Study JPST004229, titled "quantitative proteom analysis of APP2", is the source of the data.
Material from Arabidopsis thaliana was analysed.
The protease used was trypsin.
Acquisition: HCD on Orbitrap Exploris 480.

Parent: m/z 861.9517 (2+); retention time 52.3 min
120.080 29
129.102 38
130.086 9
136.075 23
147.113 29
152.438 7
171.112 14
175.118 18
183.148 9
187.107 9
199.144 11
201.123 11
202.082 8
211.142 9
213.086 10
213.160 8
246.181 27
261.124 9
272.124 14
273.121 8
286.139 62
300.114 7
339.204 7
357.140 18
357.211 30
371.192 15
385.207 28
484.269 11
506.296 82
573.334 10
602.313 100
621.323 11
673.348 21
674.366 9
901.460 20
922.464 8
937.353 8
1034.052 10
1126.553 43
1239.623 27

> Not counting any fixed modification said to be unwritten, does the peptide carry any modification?
None.

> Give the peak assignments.
147.113  y1
246.181  y2
506.296  y4
621.323  y5
1239.623  y11
171.112  b2
286.139  b3
385.207  b4
129.102  y1-H2O
130.086  y1-NH3
357.211  a4
187.107  internal-SV
199.144  internal-VV
213.086  internal-DP
213.160  internal-VL
261.124  internal-PY
272.124  internal-GDV
371.192  internal-GDVV
120.080  imm. F
136.075  imm. Y

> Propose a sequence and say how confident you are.
LGDVVLGFDSVDPYVK
Estimated probability: 99%

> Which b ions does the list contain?
b2, b3 and b4.

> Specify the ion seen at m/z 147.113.
m/z 147.113 is y1: the last residue (K), charge 1+.

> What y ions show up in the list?
y1, y2, y4, y5 and y11.

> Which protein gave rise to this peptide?
(thale cress) hypothetical protein (AT9943_LOCUS11343, A0A7G2EMF1), residues 42 to 57 (not unique: other genes encoding it, 2).